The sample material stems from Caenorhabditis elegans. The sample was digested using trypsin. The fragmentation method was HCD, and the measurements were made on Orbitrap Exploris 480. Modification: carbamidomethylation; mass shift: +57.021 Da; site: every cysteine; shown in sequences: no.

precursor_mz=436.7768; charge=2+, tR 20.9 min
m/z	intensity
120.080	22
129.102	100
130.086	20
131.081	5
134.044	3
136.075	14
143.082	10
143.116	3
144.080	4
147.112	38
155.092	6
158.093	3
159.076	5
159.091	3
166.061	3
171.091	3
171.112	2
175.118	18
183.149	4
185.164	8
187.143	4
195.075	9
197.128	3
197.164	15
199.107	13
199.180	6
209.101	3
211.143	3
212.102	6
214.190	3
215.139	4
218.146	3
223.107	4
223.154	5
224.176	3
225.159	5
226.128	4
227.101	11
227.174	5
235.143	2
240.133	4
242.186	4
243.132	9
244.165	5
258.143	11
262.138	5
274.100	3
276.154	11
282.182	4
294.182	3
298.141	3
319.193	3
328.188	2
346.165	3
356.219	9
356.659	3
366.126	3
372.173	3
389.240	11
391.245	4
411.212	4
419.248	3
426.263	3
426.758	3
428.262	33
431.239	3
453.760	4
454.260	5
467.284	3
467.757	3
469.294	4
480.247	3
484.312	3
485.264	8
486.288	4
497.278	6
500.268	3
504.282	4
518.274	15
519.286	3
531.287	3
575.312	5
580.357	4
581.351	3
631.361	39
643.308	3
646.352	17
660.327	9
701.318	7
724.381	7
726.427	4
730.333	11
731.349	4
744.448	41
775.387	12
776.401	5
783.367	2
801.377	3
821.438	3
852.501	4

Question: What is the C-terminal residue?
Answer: Lysine [K].

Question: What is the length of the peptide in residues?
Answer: A total of 7 residues.

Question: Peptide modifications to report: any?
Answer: None to report.

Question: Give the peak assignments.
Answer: {"y1 +K": 147.112, "y2 +E": 276.154, "y3 +L": 389.240, "y4 +E": 518.274, "y5 +I": 631.361, "y6 +L": 744.448, "b2 +KL": 242.186, "b4 +IE": 484.312, "b6 +LE": 726.427, "y1-H2O": 129.102, "y1-NH3": 130.086, "y2-H2O": 258.143, "y4-H2O": 500.268, "b2-H2O": 224.176, "b2-NH3": 225.159, "b4-NH3": 467.284, "b5-NH3": 580.357, "a2": 214.190, "parent-NH3++": 428.262, "int LIE": 356.219, "int ELE": 372.173}

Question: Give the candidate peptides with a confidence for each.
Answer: KLIELEK
Estimated confidence: strong, 95%
Could also be: none

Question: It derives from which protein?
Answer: Probable arginine kinase ZC434.8 (ZC434.8, Q27535), residues 351 to 357 (shared; other genes: 3).